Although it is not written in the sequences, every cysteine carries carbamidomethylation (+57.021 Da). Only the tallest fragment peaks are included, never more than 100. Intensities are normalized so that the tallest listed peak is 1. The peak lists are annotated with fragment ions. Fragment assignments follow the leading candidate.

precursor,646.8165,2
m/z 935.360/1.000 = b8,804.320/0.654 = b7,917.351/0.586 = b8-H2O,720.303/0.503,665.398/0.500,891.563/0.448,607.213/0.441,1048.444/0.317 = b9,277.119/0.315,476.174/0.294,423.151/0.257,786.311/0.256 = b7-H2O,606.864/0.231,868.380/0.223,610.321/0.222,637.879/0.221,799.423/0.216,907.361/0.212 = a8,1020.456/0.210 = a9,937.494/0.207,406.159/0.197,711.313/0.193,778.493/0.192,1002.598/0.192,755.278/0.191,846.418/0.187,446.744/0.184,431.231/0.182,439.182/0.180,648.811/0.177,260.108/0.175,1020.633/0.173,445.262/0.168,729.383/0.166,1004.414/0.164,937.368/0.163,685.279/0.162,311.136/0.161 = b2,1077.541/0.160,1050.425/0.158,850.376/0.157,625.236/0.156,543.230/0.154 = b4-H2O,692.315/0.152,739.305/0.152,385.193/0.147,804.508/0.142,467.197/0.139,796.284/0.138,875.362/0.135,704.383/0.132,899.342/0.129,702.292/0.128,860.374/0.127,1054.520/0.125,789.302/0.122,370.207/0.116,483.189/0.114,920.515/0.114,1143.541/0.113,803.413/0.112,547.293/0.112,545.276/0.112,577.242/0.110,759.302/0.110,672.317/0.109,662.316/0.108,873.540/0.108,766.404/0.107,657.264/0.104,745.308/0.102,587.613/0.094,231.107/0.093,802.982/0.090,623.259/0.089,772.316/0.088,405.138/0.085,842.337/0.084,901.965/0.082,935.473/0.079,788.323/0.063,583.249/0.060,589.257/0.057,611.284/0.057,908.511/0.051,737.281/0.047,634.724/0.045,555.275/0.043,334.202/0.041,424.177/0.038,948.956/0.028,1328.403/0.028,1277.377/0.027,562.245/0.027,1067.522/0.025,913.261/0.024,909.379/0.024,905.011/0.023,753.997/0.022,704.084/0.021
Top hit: FYSYGDAMLIL
Confidence: probable
Could also be: n/a
PTMs: none
Elemental formula: C62H89N11O17S
Explained intensity: 22%
Backbone bonds with an ion: 4 of 10
From protein: S-adenosylmethionine:tRNA ribosyltransferase-isomerase (queA, A5FMM5)
Location: 339-349

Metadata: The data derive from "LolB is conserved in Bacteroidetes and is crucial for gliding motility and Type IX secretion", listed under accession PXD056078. The sample was taken from Flavobacterium johnsoniae. Protease: trypsin. Source instrument: timsTOF Pro.